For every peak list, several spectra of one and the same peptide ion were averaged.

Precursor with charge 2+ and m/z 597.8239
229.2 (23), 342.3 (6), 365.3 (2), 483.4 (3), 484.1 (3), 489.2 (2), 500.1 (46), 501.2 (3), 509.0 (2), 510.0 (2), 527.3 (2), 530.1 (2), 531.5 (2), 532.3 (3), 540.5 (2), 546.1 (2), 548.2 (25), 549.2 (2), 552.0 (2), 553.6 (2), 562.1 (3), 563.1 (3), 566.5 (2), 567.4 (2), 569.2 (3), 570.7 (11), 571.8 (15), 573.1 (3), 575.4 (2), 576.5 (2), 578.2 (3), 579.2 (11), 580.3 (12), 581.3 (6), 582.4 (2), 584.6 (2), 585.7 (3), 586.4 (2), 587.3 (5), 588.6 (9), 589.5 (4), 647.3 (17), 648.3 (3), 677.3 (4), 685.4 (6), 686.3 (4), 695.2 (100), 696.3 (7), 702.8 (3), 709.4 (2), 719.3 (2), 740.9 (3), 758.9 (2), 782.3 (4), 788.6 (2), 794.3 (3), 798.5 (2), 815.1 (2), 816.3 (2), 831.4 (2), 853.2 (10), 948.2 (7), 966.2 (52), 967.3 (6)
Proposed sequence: VTEAFFSALPL (99%)
PTMs: none
Explained intensity: 66%
Bond coverage: 6 of 10
Organism: Escherichia coli
Order not shown by the fragments: V1-A4, P10-L11
Marked peaks:
229.2 23 y2
342.3 6 y3
365.3 2 unassigned
483.4 3 unassigned
484.1 3 unassigned
489.2 2 unassigned
500.1 46 y5
501.2 3 y5+i
509.0 2 unassigned
510.0 2 unassigned
527.3 2 unassigned
530.1 2 b5-18
531.5 2 unassigned
532.3 3 unassigned
540.5 2 unassigned
546.1 2 unassigned
548.2 25 b5
549.2 2 b5+i
552.0 2 unassigned
553.6 2 unassigned
562.1 3 unassigned
563.1 3 unassigned
566.5 2 unassigned
567.4 2 unassigned
569.2 3 unassigned
570.7 11 unassigned
571.8 15 unassigned
573.1 3 unassigned
575.4 2 unassigned
576.5 2 unassigned
578.2 3 unassigned
579.2 11 unassigned
580.3 12 unassigned
581.3 6 unassigned
582.4 2 unassigned
584.6 2 unassigned
585.7 3 unassigned
586.4 2 unassigned
587.3 5 unassigned
588.6 9 prec-18^2
589.5 4 unassigned
647.3 17 y6
648.3 3 y6+i
677.3 4 b6-18
685.4 6 unassigned
686.3 4 unassigned
695.2 100 b6
696.3 7 b6+i
702.8 3 unassigned
709.4 2 unassigned
719.3 2 unassigned
740.9 3 unassigned
758.9 2 unassigned
782.3 4 b7
788.6 2 unassigned
794.3 3 y7
798.5 2 unassigned
815.1 2 unassigned
816.3 2 unassigned
831.4 2 unassigned
853.2 10 b8
948.2 7 unassigned
966.2 52 b9
967.3 6 b9+i

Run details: Organism: Escherichia coli. Fragmented by CID. Fragment tolerance: 0.5 m/z.